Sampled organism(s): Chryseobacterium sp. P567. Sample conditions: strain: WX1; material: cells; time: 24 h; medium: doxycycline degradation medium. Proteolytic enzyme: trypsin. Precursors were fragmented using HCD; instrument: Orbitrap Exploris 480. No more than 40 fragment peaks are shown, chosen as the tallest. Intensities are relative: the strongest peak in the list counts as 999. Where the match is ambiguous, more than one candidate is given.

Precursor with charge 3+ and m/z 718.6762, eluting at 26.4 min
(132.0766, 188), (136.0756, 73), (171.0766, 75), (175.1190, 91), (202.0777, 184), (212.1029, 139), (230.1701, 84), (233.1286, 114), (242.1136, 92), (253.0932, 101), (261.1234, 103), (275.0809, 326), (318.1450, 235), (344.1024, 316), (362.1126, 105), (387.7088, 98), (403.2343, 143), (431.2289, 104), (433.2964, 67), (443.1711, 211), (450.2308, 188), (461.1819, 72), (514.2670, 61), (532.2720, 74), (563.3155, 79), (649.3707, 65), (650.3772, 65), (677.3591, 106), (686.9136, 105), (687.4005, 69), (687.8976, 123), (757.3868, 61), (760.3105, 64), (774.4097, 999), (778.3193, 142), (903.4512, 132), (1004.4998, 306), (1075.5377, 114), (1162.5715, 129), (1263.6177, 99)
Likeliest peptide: NC(cam)SVPYGITSATEPNISSTR - confident, 99%
Mods: carbamidomethylation on C2
Elemental formula: C89H144N26O34S
Explained intensity: 75%
Cleavages seen: 14 of 19
Order not shown by the fragments: N1-C2, P5-G7, S17-T19
Matched peaks:
136.0756 → immonium Y
175.1190 → y1
212.1029 → internal PN
233.1286 → internal PY-CO
261.1234 → internal PY
275.0809 → b2
318.1450 → internal PYG
344.1024 → b3-H2O
362.1126 → b3
387.7088 → y7++
431.2289 → internal PYGI
443.1711 → b4-H2O
450.2308 → y4
461.1819 → b4
563.3155 → y5
677.3591 → y6
757.3868 → y7-NH3
760.3105 → b7-H2O
774.4097 → y7
778.3193 → b7
903.4512 → y8
1004.4998 → y9
1075.5377 → y10
1162.5715 → y11
1263.6177 → y12